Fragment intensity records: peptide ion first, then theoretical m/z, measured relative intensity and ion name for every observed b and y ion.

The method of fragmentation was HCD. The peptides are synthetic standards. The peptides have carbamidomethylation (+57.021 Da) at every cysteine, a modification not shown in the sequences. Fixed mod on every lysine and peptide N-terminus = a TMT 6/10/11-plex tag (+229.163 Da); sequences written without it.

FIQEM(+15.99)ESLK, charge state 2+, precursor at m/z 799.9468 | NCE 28
376.276; 73.0 y1 | 377.239; 100.0 b1
489.360; 25.0 y2 | 490.323; 76.0 b2
576.392; 44.0 y3 | 618.381; 38.0 b3
705.434; 18.0 y4 | 747.424; 43.0 b4
852.470; 15.0 y5 | 894.459; 5.0 b5
981.512; 8.0 y6 | 1023.502; 11.0 b6
1109.571; 14.0 y7 | 1222.655; 12.0 y8
1223.618; 12.0 b8

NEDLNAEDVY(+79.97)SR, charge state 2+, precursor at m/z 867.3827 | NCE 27
175.119; 20.0 y1 | 262.151; 10.0 y2
344.213; 21.0 b1 | 473.256; 29.0 b2
505.181; 17.0 y3 | 588.283; 100.0 b3
604.249; 86.0 y4 | 701.367; 23.0 b4
719.276; 29.0 y5 | 815.410; 19.0 b5
848.319; 5.0 y6 | 886.447; 13.0 b6
919.356; 15.0 y7 | 1015.489; 21.0 b7
1033.399; 12.0 y8 | 1130.516; 57.0 b8
1146.483; 48.0 y9 | 1229.585; 15.0 b9
1261.510; 13.0 y10 | 1390.552; 4.0 y11
1472.614; 5.0 b10 | 1559.646; 4.0 b11

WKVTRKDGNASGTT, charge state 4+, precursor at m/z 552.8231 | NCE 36
120.066; 69.0 y1 | 221.113; 17.0 y2
377.246; 3.0 b5+++ | 387.257; 6.0 b2++
416.250; 3.0 b1 | 436.792; 2.0 b3++
487.315; 2.0 b4++ | 496.332; 3.0 b6+++
534.675; 63.0 b7+++ | 591.696; 9.0 b9+++
598.348; 2.0 y13+++ | 607.268; 2.0 y7
615.375; 12.0 b10+++ | 644.386; 36.0 b11+++
663.393; 100.0 b12+++ | 697.076; 40.0 b13+++

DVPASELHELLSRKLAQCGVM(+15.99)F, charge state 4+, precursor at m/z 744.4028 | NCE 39
166.086; 26.0 y1 | 313.122; 20.0 y2
345.197; 62.0 b1 | 444.266; 100.0 b2
539.790; 19.0 b8++ | 541.318; 8.0 b3
604.311; 24.0 b9++ | 612.355; 35.0 b4
660.854; 7.0 b10++ | 678.730; 5.0 b14+++
699.387; 30.0 b5 | 716.424; 8.0 b15+++
717.396; 7.0 b11++ | 740.104; 5.0 b16+++
782.790; 7.0 b17+++ | 828.430; 79.0 b6
836.133; 13.0 b18+++ | 855.140; 32.0 b19+++
888.163; 5.0 b20+++ | 941.514; 41.0 b7
949.016; 5.0 y14++ | 1017.545; 4.0 y15++

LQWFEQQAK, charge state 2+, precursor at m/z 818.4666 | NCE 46
343.254; 100.0 b1 | 376.276; 31.0 y1
447.313; 26.0 y2 | 471.313; 100.0 b2
575.371; 10.0 y3 | 657.392; 24.0 b3
703.430; 5.0 y4 | 804.461; 11.0 b4
832.473; 4.0 y5 | 933.503; 9.0 b5
979.541; 3.0 y6 | 1061.562; 3.0 b6
1165.620; 1.0 y7

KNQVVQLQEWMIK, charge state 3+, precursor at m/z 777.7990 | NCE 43
294.218; 3.0 b1++ | 351.239; 12.0 b2++
376.276; 64.0 y1 | 415.268; 100.0 b3++
464.803; 76.0 b4++ | 489.360; 43.0 y2
514.337; 61.0 b5++ | 578.366; 71.0 b6++
587.428; 8.0 b1 | 620.400; 34.0 y3
634.908; 16.0 b7++ | 698.937; 10.0 b8++
701.471; 8.0 b2 | 763.459; 5.0 b9++
806.480; 18.0 y4 | 829.530; 16.0 b3
928.598; 13.0 b4 | 935.522; 8.0 y5
1027.666; 8.0 b5 | 1063.581; 4.0 y6
1155.725; 6.0 b6 | 1176.665; 2.0 y7
1304.723; 1.0 y8 | 1396.868; 1.0 b8